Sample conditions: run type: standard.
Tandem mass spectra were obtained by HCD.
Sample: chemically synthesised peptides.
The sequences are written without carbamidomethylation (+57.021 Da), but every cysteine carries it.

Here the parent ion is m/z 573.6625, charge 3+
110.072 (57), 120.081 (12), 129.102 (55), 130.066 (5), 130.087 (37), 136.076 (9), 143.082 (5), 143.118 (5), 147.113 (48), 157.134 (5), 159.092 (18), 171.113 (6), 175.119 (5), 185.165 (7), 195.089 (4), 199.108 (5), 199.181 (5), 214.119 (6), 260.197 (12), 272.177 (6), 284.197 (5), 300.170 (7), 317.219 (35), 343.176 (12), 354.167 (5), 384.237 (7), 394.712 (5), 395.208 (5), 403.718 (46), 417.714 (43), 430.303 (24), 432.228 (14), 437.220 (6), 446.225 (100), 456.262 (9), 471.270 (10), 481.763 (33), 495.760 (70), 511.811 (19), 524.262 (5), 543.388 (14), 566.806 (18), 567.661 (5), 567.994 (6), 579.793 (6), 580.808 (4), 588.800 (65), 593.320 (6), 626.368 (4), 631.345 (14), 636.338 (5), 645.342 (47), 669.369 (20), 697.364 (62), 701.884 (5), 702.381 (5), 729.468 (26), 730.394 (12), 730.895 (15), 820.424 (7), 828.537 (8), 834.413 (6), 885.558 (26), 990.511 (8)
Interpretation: LNRSPEHGVWLIGLK
Chance of being right: 99%
Modified residues: none
Monoisotopic mass: 1717.9628 Da
Precursor error: +1.7 ppm
Explained intensity: 80%
Ion assignments: Imm-H (110.072); y(1)-H2O+ (129.102); y(1)-NH3+ (130.087); IG-CO internal (143.118); y(1)+ (147.113); Imm-W (159.092); IG internal (171.113); HG internal (195.089); y(2)+ (260.197); WL-CO internal (272.177); LIG internal (284.197); WL internal (300.170); y(3)+ (317.219); GVW internal (343.176); b(3)+ (384.237); b(7)++ (417.714); y(4)+ (430.303); b(8)-H2O++ (437.220); b(8)++ (446.225); GVWL internal (456.262); b(4)+ (471.270); b(9)++ (495.760); y(9)++ (511.811); y(5)+ (543.388); precursor-H2O+++ (567.661); precursor-H2O+++ 13C (567.994); b(10)-H2O++ (579.793); b(10)++ (588.800); b(11)-H2O++ (636.338); b(11)++ (645.342); a(6)+ (669.369); b(6)+ (697.364); b(12)++ (701.884); b(12)++ 13C (702.381); y(6)+ (729.468); b(13)++ (730.394); b(13)++ 13C (730.895); y(7)+ (828.537); y(8)+ (885.558); b(9)+ (990.511)